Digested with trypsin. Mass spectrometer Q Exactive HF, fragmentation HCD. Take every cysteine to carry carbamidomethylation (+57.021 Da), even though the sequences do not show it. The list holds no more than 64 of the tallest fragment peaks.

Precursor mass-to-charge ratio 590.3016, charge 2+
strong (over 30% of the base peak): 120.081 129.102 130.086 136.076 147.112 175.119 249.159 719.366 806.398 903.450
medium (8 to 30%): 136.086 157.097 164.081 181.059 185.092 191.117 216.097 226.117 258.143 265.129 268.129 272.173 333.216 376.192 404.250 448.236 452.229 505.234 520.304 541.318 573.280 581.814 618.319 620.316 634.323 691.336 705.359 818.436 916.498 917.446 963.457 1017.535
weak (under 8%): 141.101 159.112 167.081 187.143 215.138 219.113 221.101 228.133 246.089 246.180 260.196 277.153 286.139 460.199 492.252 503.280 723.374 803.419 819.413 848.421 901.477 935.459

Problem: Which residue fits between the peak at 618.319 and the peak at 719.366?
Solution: The spacing of 101.047 matches threonine (T), whose residue mass is 101.048.

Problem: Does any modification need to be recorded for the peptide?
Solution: No modification to report.

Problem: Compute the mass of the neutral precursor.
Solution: A neutral mass of 1178.589 Da follows from (m/z − 1.00728) × 2.

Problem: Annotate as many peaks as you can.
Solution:
* 175.12 = y1
* 376.19 = y3
* 505.23 = y4
* 618.32 = y5
* 719.37 = y6
* 806.40 = y7
* 903.45 = y8
* 452.23 = y8 2+
* 277.15 = b2
* 249.16 = a2
* 268.13 = int(PST-H2O)
* 286.14 = int(PST)
* 136.08 = imm(Y)

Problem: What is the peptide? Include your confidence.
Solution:
* YLPSTLESNR - 99%

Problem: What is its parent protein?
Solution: Cell cycle checkpoint protein RAD17 (Rad17, Q6NXW6), residues 51 to 60.

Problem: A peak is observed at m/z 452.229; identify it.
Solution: Ion: y8 2+. m/z: 452.229. Corresponds to the last 8 residues (PSTLESNR), charge 2+.